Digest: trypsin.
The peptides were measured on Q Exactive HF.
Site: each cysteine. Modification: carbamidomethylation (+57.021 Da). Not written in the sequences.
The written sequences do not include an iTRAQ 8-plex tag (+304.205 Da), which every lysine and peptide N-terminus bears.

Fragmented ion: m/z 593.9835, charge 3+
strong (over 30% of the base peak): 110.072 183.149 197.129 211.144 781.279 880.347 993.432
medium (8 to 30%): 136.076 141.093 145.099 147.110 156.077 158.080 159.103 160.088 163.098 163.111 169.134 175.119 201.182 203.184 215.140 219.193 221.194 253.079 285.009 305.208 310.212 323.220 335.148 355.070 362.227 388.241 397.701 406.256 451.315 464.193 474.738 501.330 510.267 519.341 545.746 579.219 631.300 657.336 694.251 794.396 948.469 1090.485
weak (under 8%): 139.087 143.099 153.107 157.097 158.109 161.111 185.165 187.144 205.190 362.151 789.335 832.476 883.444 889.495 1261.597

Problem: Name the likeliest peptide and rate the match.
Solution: {"TIPTDGPHFAYTR": "99%"}

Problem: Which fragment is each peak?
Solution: immonium H 110.072; y1 175.119; y5 657.336; b2 519.341; b1 406.256; y4 510.267; y8^2 474.738; y6^2 397.701; y11^2 631.300; immonium Y 136.076; b2-H2O 501.330; y6 794.396; y8 948.469; y11 1261.597; b6 889.495; b5 832.476